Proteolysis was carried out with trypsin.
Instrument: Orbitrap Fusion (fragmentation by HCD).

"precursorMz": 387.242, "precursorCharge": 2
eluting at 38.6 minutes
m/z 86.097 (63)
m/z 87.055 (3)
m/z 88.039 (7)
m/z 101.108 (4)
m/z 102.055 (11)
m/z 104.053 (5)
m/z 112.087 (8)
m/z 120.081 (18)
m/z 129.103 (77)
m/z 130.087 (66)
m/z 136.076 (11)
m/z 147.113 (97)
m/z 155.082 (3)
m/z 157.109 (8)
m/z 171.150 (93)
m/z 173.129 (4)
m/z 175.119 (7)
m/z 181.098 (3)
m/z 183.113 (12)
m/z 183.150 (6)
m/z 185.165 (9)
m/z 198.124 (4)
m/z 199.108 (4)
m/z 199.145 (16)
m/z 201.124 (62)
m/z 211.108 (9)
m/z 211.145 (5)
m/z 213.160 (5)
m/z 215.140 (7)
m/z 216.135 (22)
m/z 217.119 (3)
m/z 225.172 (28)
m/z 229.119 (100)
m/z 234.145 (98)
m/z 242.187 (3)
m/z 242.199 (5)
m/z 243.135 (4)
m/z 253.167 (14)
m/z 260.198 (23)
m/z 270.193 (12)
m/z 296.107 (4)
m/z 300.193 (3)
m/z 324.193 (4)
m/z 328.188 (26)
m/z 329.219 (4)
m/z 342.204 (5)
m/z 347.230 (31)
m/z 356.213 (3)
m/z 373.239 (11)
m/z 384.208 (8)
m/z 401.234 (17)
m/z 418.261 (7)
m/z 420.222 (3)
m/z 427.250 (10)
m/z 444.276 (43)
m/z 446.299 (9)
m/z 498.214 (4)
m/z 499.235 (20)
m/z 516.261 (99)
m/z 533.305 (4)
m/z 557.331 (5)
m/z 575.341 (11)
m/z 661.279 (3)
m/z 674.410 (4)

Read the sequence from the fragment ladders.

The precursor ion at m/z 387.242 carries charge 2+, so its neutral mass is 772.469 Da.

y fragments, read from the C-terminus, starting with one water and one proton (19.018):
y1 147.113: +128.095 = K
y2 234.145: +87.032 = S
y3 347.230: +113.085 = L/I
y4 446.299: +99.069 = V
y5 575.341: +129.042 = E
y6 674.410: +99.069 = V
The whole peptide (MH+) lies 99.07 above the last y ion, matching V

b-ion series, N-terminus onward, starting at 1.007 (a proton):
b2 199.145: +198.138 = a gap consistent with V + V
b3 328.188: +129.043 = E

So the match is VVEVISK, and its mass works out to 772.469 Da. The ladders do not distinguish L from I.

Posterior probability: 99%
Matched peaks:
86.097: L/I immonium
101.108: K immonium
102.055: E immonium
129.103: y1-H2O
130.087: y1-NH3
147.113: y1
171.150: a2
173.129: IS-CO internal
183.113: IS-H2O internal
185.165: VI-CO internal
199.145: b2
201.124: IS internal
211.108: VE-H2O internal
213.160: VI internal
215.140: y4-NH3²⁺
216.135: y2-H2O
217.119: y2-NH3
229.119: VE internal
234.145: y2
300.193: a3
324.193: EVI-H2O internal
328.188: b3
329.219: y3-H2O
342.204: EVI internal
347.230: y3
446.299: y4
557.331: y5-H2O
575.341: y5
674.410: y6